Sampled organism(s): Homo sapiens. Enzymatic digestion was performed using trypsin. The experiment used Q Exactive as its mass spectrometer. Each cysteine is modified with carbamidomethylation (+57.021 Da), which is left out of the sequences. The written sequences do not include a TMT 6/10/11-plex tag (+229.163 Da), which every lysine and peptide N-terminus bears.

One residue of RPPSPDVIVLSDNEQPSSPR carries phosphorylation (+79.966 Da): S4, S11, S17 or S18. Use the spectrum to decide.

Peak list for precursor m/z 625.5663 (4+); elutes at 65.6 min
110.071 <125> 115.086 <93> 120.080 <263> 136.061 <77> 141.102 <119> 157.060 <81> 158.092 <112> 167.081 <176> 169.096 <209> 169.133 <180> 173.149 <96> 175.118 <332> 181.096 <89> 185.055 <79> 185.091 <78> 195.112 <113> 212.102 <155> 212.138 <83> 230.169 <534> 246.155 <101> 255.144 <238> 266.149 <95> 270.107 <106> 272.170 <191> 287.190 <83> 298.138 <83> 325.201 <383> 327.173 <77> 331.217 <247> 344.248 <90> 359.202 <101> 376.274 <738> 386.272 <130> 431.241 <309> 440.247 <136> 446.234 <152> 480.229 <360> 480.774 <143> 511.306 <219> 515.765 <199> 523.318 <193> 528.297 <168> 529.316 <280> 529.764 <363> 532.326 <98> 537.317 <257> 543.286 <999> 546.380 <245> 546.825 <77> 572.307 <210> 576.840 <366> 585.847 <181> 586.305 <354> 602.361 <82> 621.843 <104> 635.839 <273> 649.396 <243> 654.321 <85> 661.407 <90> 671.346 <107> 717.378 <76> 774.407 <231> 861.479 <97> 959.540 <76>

It is on S4, making the peptide RPPS[Phospho]PDVIVLSDNEQPSSPR. Compatible with b6++ at 480.229, b7++ at 529.764 and b8++ at 586.305: S4. Not compatible: S11. Supporting ion data: b6++ at 480.229, b7++ at 529.764 and y5 at 543.286. Fit: S4, not S17. The ions b6++ at 480.229, b7++ at 529.764 and y5 at 543.286 fit S4 and not S18.

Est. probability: 99%
Fragment assignments: [(158.092, "y1-NH3"), (167.081, "internal PS-H2O"), (175.118, "y1"), (185.091, "internal PS"), (195.112, "internal PP"), (230.169, "intact tag"), (255.144, "y2-NH3"), (272.170, "y2"), (325.201, "b4-H3PO4++"), (327.173, "y6-H2O++"), (359.202, "y3"), (386.272, "b1"), (431.241, "b6-H3PO4++"), (446.234, "y4"), (480.229, "b6++"), (480.774, "b7-H3PO4++"), (529.764, "b7++"), (537.317, "b8-H3PO4++"), (543.286, "y5"), (586.305, "b8++"), (635.839, "b9++"), (649.396, "b4-H3PO4"), (654.321, "y6-NH3"), (671.346, "y6"), (861.479, "b6-H3PO4")]